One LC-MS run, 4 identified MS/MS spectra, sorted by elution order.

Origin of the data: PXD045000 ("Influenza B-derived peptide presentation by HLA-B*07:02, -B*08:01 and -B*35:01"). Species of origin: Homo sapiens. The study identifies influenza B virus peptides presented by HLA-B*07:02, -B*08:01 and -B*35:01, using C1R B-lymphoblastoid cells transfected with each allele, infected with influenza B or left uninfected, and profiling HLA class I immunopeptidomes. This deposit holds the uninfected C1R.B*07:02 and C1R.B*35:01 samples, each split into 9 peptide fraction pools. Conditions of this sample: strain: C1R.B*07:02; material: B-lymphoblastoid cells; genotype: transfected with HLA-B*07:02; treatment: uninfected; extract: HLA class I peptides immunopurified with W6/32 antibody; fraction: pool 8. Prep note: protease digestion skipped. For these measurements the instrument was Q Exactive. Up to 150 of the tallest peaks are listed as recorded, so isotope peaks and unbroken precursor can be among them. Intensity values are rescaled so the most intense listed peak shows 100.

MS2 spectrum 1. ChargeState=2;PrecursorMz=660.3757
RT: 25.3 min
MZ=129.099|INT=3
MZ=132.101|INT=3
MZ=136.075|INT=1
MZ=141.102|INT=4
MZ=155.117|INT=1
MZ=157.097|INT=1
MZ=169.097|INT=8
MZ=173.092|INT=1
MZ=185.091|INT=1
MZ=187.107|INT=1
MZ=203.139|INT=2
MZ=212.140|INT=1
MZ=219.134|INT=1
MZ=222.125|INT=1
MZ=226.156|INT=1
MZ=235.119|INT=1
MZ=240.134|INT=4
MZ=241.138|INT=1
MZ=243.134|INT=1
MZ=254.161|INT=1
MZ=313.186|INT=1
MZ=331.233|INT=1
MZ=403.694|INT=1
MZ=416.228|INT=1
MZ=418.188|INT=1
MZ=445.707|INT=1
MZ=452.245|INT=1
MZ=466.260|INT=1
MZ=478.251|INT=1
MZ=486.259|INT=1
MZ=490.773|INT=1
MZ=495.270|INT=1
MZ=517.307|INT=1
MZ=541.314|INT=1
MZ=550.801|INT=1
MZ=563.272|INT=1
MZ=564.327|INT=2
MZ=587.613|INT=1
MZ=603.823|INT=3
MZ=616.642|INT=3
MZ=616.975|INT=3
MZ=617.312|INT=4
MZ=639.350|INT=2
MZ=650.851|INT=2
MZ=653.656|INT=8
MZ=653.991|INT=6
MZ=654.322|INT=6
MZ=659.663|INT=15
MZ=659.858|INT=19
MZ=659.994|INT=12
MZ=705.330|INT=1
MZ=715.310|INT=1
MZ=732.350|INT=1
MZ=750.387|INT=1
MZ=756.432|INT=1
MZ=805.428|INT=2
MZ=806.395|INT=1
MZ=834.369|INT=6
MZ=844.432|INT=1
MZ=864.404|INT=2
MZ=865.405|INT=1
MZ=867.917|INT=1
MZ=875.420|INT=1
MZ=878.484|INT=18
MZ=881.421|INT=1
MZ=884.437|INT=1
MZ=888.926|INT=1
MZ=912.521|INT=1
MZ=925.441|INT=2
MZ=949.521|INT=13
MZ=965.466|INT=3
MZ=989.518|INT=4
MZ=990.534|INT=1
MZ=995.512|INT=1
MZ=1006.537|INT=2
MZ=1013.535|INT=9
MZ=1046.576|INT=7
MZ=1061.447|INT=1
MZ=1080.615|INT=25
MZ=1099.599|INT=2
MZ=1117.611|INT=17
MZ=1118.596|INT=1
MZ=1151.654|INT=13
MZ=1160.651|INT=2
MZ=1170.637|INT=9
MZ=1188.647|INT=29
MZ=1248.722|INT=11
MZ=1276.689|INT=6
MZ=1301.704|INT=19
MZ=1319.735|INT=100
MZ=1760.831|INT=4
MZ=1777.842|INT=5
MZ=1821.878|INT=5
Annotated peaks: 132.101 -> y1 +L, 203.139 -> y2 +A, 331.233 -> y3 +K, 756.432 -> y8, 912.521 -> y9 +R, 1080.615 -> y11 +PA, 1151.654 -> y12 +A, 169.097 -> b2 +AP, 240.134 -> b3 +A, 564.327 -> b6 +PAR, 805.428 -> b9 +PSG, 989.518 -> b11 +PS, 1117.611 -> b12 +K, 1188.647 -> b13 +A, 222.125 -> b3-H2O, 486.259 -> b11-H2O++, 1099.599 -> b12-H2O, 550.801 -> b12-NH3++, 1170.637 -> b13-H2O, 141.102 -> a2, 212.140 -> a3, 1160.651 -> a13, 1319.735 -> precursor, 313.186 -> int. PSK, 241.138 -> b3 iso1
Candidate sequences:
  APAPARPSGPSKAL | 99%
Matched intensity: 50%
Organism: Homo sapiens

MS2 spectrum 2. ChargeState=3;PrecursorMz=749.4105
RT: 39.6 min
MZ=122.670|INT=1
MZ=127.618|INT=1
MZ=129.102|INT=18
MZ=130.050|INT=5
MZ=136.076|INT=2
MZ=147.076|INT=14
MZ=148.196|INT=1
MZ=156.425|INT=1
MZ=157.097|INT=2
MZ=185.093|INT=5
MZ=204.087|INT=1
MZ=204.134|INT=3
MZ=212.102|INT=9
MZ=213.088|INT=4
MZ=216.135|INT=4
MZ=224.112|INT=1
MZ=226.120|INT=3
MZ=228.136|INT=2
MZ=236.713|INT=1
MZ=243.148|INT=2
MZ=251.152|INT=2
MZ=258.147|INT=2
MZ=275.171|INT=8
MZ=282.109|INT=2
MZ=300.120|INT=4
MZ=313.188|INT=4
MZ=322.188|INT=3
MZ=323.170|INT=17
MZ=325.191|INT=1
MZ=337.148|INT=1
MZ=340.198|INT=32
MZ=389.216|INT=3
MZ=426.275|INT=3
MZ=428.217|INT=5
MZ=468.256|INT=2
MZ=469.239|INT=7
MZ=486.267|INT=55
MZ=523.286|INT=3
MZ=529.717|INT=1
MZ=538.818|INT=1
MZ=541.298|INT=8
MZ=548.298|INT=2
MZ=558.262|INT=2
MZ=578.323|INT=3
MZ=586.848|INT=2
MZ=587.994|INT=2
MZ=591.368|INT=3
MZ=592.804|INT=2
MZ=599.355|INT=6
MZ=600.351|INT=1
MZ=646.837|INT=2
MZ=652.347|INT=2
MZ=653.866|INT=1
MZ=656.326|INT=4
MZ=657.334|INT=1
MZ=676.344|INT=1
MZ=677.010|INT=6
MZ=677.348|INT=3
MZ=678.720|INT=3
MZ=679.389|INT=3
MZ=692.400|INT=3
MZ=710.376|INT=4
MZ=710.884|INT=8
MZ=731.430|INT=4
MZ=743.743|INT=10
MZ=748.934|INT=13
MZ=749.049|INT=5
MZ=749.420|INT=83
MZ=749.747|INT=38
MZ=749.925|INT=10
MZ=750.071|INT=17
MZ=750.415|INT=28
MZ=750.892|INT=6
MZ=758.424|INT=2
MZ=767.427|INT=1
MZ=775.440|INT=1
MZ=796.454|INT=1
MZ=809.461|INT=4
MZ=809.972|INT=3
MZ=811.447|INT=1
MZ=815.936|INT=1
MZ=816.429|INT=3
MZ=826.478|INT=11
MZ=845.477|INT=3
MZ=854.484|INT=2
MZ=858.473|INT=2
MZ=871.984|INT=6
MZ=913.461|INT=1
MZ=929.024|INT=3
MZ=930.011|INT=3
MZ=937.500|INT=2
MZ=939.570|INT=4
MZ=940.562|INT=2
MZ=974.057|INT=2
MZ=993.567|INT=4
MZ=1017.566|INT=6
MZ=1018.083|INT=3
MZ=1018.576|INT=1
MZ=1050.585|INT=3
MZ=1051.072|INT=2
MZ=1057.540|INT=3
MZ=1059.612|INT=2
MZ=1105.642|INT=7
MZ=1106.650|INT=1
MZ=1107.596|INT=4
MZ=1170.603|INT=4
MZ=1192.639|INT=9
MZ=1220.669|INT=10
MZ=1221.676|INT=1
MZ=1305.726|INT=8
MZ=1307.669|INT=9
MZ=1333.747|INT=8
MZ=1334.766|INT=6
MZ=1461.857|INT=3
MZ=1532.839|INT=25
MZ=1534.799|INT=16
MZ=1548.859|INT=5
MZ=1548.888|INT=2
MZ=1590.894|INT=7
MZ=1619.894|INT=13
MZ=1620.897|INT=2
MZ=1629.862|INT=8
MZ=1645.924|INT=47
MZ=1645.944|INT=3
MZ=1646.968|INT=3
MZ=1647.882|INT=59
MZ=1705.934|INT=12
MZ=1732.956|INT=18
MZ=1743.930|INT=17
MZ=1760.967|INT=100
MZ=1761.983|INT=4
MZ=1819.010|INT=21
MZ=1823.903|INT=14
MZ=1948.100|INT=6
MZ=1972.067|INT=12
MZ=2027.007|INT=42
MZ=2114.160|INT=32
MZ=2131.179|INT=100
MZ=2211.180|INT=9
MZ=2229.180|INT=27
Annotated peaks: 147.076 -> y1 +Q, 275.171 -> y2 +K, 389.216 -> y3 +N, 486.267 -> y4 +P, 599.355 -> y5 +I, 826.478 -> y7 +NL, 939.570 -> y8 +I, 538.818 -> y9++ +H, 1590.894 -> y14, 1705.934 -> y15 +D, 1819.010 -> y16 +L, 974.057 -> y17++ +K, 1017.566 -> y18++ +S, 678.720 -> y18+++, 2131.179 -> y19 +P, 213.088 -> b2 +DP, 300.120 -> b3 +S, 428.217 -> b4 +K, 541.298 -> b5 +L, 656.326 -> b6 +D, 1057.540 -> b10, 1170.603 -> b11 +L, 1307.669 -> b12 +H, 710.884 -> b13++ +I, 1534.799 -> b14 +N, 1647.882 -> b15 +L, 1760.967 -> b16 +I, 1972.067 -> b18 +PN, 1050.585 -> b19++ +K, 130.050 -> y1-NH3, 258.147 -> y2-NH3, 468.256 -> y4-H2O, 469.239 -> y4-NH3, 809.461 -> y7-NH3, 1059.612 -> y9-NH3, 586.848 -> y10-NH3++, 2114.160 -> y19-NH3, 282.109 -> b3-H2O, 523.286 -> b5-H2O, 1629.862 -> b15-H2O, 815.936 -> b15-NH3++, 1743.930 -> b16-NH3, 871.984 -> b16-H2O++, 185.093 -> a2, 1732.956 -> a16, 743.743 -> precursor-NH3+++, 212.102 -> int. PN, 216.135 -> int. SK, 228.136 -> int. IN, 243.148 -> int. NK, 251.152 -> int. LH, 313.188 -> int. PSK, 340.198 -> int. PNK, 426.275 -> int. PSKL, 657.334 -> b6 iso1, 1761.983 -> b16 iso1
Candidate sequences:
  DPSKLDSGKELHINLIPNKQ | 99%
Matched intensity: 54%

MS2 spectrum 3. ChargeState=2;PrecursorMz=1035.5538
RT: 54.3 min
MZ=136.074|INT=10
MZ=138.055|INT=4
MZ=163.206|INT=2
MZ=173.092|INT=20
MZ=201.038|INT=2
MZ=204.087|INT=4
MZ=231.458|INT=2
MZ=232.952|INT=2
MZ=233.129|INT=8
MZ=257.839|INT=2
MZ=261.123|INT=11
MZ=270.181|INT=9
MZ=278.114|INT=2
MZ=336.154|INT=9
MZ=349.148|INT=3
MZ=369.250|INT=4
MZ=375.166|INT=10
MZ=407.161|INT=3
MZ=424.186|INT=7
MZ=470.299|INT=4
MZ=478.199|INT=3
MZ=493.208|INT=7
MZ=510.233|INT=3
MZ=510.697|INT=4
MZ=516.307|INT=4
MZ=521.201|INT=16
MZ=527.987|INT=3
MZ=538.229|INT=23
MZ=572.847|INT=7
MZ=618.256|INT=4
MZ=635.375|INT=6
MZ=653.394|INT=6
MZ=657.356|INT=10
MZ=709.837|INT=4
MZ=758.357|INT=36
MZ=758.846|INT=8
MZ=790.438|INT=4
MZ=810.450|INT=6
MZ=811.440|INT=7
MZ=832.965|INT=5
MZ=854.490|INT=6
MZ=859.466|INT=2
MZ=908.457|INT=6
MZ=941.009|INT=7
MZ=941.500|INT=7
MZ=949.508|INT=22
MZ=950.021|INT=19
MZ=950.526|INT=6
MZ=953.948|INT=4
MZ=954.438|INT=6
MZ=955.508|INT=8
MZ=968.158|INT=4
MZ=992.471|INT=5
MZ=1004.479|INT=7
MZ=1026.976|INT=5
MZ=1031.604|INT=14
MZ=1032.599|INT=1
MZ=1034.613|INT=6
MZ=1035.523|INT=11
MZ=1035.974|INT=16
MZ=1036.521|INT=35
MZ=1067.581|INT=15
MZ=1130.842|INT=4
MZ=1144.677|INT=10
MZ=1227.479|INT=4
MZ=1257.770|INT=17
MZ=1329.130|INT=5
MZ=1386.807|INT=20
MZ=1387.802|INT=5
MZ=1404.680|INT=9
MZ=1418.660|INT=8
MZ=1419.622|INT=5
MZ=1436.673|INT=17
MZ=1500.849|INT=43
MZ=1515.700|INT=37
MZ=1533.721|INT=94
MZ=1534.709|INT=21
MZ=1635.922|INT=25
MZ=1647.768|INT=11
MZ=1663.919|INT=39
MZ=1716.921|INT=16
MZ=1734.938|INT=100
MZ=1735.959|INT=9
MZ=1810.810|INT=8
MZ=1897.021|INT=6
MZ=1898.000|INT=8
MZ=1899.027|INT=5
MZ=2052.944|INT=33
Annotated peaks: 173.092 -> y2 +PG, 336.154 -> y3 +Y, 653.394 -> b7, 1031.604 -> b10 +HQI, 516.307 -> b10++, 1144.677 -> b11 +I, 572.847 -> b11++, 1257.770 -> b12 +L, 1386.807 -> b13 +E, 1500.849 -> b14 +N, 1663.919 -> b15 +Y, 1734.938 -> b16 +A, 1898.000 -> b17 +Y, 949.508 -> b17++, 635.375 -> b7-H2O, 1716.921 -> b16-H2O, 859.466 -> b16-NH3++, 941.009 -> b17-NH3++, 1635.922 -> a15, 349.148 -> int. NYA, 136.074 -> imm. Y, 1032.599 -> b10 iso1, 1387.802 -> b13 iso1
Candidate sequences:
  KPGSGIIHQIILENYAYPG | 99%
Matched intensity: 37%
Organism: Homo sapiens

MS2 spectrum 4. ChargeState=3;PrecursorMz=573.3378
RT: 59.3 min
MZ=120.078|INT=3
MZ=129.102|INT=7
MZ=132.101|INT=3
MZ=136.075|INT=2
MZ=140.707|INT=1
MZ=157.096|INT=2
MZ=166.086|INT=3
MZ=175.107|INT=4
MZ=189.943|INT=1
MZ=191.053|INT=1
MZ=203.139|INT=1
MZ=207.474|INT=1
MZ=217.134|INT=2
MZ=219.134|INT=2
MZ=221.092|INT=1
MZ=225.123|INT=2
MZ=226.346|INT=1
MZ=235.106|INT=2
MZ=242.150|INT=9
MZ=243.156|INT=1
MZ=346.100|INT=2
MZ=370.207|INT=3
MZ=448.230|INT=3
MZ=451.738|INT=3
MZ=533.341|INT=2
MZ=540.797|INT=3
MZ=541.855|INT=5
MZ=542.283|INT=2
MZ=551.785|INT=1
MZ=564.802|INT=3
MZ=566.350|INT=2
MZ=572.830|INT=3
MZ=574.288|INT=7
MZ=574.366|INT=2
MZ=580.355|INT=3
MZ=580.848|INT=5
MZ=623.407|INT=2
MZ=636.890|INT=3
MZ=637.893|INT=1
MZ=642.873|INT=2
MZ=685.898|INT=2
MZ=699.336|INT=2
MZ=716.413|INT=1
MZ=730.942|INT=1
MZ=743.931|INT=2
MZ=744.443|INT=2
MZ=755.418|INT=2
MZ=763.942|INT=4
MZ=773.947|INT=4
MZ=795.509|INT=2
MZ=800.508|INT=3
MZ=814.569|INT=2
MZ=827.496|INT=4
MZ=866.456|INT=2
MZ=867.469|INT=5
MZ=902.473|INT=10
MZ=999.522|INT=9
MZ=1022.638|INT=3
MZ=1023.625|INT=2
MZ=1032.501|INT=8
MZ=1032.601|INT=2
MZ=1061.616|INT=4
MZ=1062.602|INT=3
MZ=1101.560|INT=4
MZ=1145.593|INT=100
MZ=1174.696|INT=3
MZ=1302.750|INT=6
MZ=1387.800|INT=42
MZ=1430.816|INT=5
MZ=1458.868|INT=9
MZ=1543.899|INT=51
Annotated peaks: 175.107 -> y2 +VG, 242.150 -> b2 +LQ, 370.207 -> b3 +Q, 795.509 -> b7, 1022.638 -> b9 +LN, 580.355 -> b10++ +H, 636.890 -> b11++ +L, 1387.800 -> b12 +D, 743.931 -> b13++ +V, 1543.899 -> b14 +G, 157.096 -> y2-H2O, 1458.868 -> y14-H2O, 225.123 -> b2-NH3, 685.898 -> b12-NH3++, 763.942 -> b14-NH3++, 243.156 -> b2 iso1
Candidate sequences:
  LQQLKALLNHLDVGVG | 99%
Matched intensity: 35%
Organism: Homo sapiens